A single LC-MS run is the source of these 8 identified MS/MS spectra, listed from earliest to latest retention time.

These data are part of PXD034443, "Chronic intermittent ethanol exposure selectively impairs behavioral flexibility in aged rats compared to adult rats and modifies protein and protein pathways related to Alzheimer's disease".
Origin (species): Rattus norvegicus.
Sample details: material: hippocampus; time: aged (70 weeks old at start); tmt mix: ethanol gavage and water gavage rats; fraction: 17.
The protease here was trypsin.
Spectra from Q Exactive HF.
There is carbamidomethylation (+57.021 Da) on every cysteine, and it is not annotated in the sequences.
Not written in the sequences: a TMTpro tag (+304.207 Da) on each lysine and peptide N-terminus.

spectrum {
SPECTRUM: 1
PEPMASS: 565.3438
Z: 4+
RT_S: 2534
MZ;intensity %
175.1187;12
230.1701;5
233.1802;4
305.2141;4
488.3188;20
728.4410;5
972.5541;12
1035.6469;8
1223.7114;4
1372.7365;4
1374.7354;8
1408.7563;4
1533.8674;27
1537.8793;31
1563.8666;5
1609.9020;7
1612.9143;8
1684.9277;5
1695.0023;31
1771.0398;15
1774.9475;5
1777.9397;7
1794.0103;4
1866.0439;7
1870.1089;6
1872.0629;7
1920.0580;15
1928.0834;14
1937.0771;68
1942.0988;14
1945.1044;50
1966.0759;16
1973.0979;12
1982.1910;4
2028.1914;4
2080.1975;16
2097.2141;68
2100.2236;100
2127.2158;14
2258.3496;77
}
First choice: LKEEDKDVITR
Posterior probability: 90%
Peaks accounted for: 175.1187 [y_1]; 488.3188 [y_4]; 1035.6469 [y_6]; 1408.7563 [y_9]; 1223.7114 [b_5]; 1771.0398 [b_7]; 1870.1089 [b_8]; 2258.3496 [prec]; 305.2141 [intact tag]

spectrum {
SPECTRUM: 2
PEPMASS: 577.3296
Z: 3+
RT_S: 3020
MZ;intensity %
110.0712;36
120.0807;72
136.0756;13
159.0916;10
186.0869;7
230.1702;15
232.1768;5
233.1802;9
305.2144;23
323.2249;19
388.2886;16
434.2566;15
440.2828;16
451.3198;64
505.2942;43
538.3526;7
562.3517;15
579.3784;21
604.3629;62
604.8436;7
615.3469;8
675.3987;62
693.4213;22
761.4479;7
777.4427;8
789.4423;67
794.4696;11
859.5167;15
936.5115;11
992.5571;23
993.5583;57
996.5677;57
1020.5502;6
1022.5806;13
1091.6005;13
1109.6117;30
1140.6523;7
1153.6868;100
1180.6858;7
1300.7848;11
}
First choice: EAVANFTNQK
Posterior probability: 99%
Peaks accounted for: 451.3198 [y_1]; 579.3784 [y_2]; 693.4213 [y_3]; 794.4696 [y_4]; 434.2566 [b_1]; 505.2942 [b_2]; 604.3629 [b_3]; 675.3987 [b_4]; 789.4423 [b_5]; 936.5115 [b_6]; 562.3517 [y_2-NH3]; 777.4427 [y_4-NH3]; 761.4479 [a_5]; 186.0869 [int AN]; 120.0807 [imm. F]; 305.2144 [intact tag]

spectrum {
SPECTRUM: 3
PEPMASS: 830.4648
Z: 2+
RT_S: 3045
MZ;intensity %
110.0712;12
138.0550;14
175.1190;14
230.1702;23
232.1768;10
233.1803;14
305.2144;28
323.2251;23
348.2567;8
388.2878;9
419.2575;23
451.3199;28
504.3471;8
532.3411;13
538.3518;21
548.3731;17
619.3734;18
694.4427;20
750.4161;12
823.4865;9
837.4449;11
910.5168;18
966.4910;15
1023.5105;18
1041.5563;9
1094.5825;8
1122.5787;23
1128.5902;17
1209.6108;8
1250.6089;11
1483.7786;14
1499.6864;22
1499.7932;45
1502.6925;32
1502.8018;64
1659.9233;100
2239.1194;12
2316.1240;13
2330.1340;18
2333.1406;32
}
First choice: NLSMSEGVSK
Posterior probability: 99%
Peaks accounted for: 451.3199 [y_1]; 538.3518 [y_2]; 694.4427 [y_4]; 823.4865 [y_5]; 910.5168 [y_6]; 1041.5563 [y_7]; 1128.5902 [y_8]; 419.2575 [b_1]; 532.3411 [b_2]; 619.3734 [b_3]; 750.4161 [b_4]; 837.4449 [b_5]; 966.4910 [b_6]; 1023.5105 [b_7]; 1122.5787 [b_8]; 1209.6108 [b_9]; 504.3471 [a_2]; 1094.5825 [a_8]; 1659.9233 [prec]; 305.2144 [intact tag]

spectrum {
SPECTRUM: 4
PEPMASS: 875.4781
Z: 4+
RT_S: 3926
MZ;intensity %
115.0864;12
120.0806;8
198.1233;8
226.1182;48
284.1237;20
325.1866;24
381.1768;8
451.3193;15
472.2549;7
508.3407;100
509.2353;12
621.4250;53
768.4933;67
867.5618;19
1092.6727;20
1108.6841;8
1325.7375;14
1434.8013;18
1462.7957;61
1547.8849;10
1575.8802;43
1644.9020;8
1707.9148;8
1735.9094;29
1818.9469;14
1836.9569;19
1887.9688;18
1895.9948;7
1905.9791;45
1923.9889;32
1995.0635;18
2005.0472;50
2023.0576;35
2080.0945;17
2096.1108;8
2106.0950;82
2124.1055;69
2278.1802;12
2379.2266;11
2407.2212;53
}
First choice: EKIEGCHICTSVTPGEPQVFLGK
Posterior probability: 99%
Peaks accounted for: 451.3193 [y_1]; 508.3407 [y_2]; 621.4250 [y_3]; 768.4933 [y_4]; 867.5618 [y_5]; 1092.6727 [y_7]; 1108.6841 [b_4]; 1325.7375 [b_6]; 1462.7957 [b_7]; 1575.8802 [b_8]; 1735.9094 [b_9]; 1836.9569 [b_10]; 1923.9889 [b_11]; 2023.0576 [b_12]; 2124.1055 [b_13]; 2278.1802 [b_15]; 2407.2212 [b_16]; 1818.9469 [b_10-H2O]; 1905.9791 [b_11-H2O]; 2005.0472 [b_12-H2O]; 2106.0950 [b_13-H2O]; 1434.8013 [a_7]; 1547.8849 [a_8]; 1707.9148 [a_9]; 1895.9948 [a_11]; 1995.0635 [a_12]; 2096.1108 [a_13]; 2379.2266 [a_16]; 198.1233 [int PQ-CO]; 226.1182 [int PQ]; 284.1237 [int PGE]; 325.1866 [int PQV]; 381.1768 [int PGEP]; 472.2549 [int PQVF]; 509.2353 [int PGEPQ]; 120.0806 [imm. F]

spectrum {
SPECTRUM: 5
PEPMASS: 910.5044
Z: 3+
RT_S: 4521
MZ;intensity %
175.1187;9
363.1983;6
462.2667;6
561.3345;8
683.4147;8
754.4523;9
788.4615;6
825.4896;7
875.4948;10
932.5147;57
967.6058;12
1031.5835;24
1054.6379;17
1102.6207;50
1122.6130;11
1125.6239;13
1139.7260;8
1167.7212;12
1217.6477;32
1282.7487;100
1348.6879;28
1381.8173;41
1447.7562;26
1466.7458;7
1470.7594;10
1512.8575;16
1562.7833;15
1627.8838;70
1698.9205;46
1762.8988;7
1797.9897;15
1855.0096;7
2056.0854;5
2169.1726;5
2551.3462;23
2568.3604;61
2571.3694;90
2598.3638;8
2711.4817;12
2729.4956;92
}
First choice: KTESIDVMDAVGSNIVVSTR
Posterior probability: 99%
Peaks accounted for: 175.1187 [y_1]; 363.1983 [y_3]; 462.2667 [y_4]; 561.3345 [y_5]; 788.4615 [y_7]; 875.4948 [y_8]; 932.5147 [y_9]; 1031.5835 [y_10]; 1102.6207 [y_11]; 1217.6477 [y_12]; 1348.6879 [y_13]; 1447.7562 [y_14]; 1562.7833 [y_15]; 1762.8988 [y_17]; 967.6058 [b_3]; 1054.6379 [b_4]; 1167.7212 [b_5]; 1282.7487 [b_6]; 1381.8173 [b_7]; 1512.8575 [b_8]; 1627.8838 [b_9]; 1698.9205 [b_10]; 1797.9897 [b_11]; 1855.0096 [b_12]; 2056.0854 [b_14]; 2169.1726 [b_15]; 1125.6239 [b_16-H2O++]; 1139.7260 [a_5]; 2729.4956 [prec]

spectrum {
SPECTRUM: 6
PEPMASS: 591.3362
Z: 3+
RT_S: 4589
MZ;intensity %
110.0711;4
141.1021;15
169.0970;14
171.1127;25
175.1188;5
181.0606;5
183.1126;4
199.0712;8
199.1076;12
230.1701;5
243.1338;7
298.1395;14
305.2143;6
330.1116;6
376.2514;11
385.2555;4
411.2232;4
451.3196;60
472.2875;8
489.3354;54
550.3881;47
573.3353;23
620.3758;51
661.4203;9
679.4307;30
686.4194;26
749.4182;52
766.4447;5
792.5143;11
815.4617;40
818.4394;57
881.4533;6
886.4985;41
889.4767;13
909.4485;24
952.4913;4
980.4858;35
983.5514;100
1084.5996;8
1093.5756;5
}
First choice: ALMECALEVK
Posterior probability: 99%
Peaks accounted for: 451.3196 [y_1]; 550.3881 [y_2]; 679.4307 [y_3]; 792.5143 [y_4]; 376.2514 [b_1]; 489.3354 [b_2]; 620.3758 [b_3]; 749.4182 [b_4]; 909.4485 [b_5]; 980.4858 [b_6]; 1093.5756 [b_7]; 661.4203 [y_3-H2O]; 881.4533 [a_5]; 952.4913 [a_6]; 886.4985 [prec++]; 243.1338 [int LE]; 305.2143 [intact tag]

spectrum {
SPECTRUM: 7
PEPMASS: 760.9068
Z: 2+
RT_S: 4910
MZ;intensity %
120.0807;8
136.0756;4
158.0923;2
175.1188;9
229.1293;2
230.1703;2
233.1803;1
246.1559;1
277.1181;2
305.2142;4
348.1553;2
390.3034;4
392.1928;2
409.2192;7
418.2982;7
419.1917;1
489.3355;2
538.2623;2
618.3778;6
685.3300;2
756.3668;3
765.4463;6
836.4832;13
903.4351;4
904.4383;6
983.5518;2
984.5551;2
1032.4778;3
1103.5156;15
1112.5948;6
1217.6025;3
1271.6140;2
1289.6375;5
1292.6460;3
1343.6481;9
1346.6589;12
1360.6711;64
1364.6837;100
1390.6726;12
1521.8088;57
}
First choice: IAEFAFEYAR
Posterior probability: 99%
Peaks accounted for: 175.1188 [y_1]; 246.1559 [y_2]; 409.2192 [y_3]; 538.2623 [y_4]; 685.3300 [y_5]; 756.3668 [y_6]; 903.4351 [y_7]; 1032.4778 [y_8]; 1103.5156 [y_9]; 418.2982 [b_1]; 489.3355 [b_2]; 618.3778 [b_3]; 765.4463 [b_4]; 836.4832 [b_5]; 983.5518 [b_6]; 1112.5948 [b_7]; 158.0923 [y_1-NH3]; 229.1293 [y_2-NH3]; 392.1928 [y_3-NH3]; 390.3034 [a_1]; 348.1553 [int AEF]; 419.1917 [int AEFA]; 120.0807 [imm. F]; 136.0756 [imm. Y]; 305.2142 [intact tag]; 984.5551 [b_6 isotope]

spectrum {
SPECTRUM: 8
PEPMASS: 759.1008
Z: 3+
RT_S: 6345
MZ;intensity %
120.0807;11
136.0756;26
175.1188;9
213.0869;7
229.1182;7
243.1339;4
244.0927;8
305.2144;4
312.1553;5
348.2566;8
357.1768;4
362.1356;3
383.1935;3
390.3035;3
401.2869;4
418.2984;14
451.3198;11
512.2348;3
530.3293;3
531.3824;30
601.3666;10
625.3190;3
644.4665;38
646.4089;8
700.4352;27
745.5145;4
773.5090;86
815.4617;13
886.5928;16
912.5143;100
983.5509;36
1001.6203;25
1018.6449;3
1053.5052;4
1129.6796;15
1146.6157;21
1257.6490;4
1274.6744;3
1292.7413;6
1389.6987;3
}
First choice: LLLELDQYAPDVAELIR
Posterior probability: 99%
Peaks accounted for: 175.1188 [y_1]; 401.2869 [y_3]; 530.3293 [y_4]; 601.3666 [y_5]; 700.4352 [y_6]; 815.4617 [y_7]; 912.5143 [y_8]; 983.5509 [y_9]; 1146.6157 [y_10]; 1274.6744 [y_11]; 1389.6987 [y_12]; 418.2984 [b_1]; 531.3824 [b_2]; 644.4665 [b_3]; 773.5090 [b_4]; 886.5928 [b_5]; 1001.6203 [b_6]; 1129.6796 [b_7]; 1292.7413 [b_8]; 1257.6490 [y_11-NH3]; 390.3035 [a_1]; 745.5145 [a_4]; 213.0869 [int PD]; 229.1182 [int LD]; 243.1339 [int LE]; 244.0927 [int DQ]; 312.1553 [int PDV]; 357.1768 [int LDQ]; 383.1935 [int APDV]; 512.2348 [int PDVAE]; 625.3190 [int PDVAEL]; 136.0756 [imm. Y]; 305.2144 [intact tag]